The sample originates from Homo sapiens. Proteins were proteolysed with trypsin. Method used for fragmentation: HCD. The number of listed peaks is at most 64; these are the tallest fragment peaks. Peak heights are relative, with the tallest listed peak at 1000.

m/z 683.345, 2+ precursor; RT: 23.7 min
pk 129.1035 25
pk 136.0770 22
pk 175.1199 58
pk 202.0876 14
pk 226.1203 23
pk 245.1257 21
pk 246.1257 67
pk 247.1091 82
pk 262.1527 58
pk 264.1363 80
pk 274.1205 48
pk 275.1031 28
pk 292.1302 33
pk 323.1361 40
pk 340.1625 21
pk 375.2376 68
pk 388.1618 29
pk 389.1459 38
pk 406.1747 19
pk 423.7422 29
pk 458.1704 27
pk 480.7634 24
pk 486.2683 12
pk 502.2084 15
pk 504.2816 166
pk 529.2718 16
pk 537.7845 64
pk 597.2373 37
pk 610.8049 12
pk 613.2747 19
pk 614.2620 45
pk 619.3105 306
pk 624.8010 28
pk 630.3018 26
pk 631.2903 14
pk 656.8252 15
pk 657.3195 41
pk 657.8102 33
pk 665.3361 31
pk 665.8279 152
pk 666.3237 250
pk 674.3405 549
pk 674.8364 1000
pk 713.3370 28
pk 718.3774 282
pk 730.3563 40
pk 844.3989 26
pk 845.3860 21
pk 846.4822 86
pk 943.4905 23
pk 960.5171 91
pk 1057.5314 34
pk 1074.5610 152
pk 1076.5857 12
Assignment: QYNNKVDEISR
Probability: 0.99
PTMs: none
Calculated mass: 1364.6684 Da
Intensity explained: 76%
Bond coverage: 9 of 10
Protein match: Cathepsin K (CTSK, P43235)
Species: Homo sapiens
Order not shown by the fragments: Q1-Y2
Ion assignments: y1 = 175.12, y2 = 262.15, y3 = 375.24, y4 = 504.28, y5 = 619.31, y6 = 718.38, y7(2+) = 423.74, y8 = 960.52, y8(2+) = 480.76, y9 = 1074.56, y9(2+) = 537.78, b2 = 292.13, b3 = 406.17, y2-NH3 = 245.13, y4-H2O = 486.27, y8-NH3 = 943.49, y9-NH3 = 1057.53, y9-NH3(2+) = 529.27, y10-NH3(2+) = 610.80, b2-H2O = 274.12, b2-NH3 = 275.10, b3-H2O = 388.16, b3-NH3 = 389.15, b4-H2O = 502.21, b5-H2O = 630.30, b5-NH3 = 631.29, b6-NH3 = 730.36, b7-H2O = 844.40, b7-NH3 = 845.39, a2 = 264.14, precursor-H2O(2+) = 674.34, precursor-NH3(2+) = 674.84, Y immonium = 136.08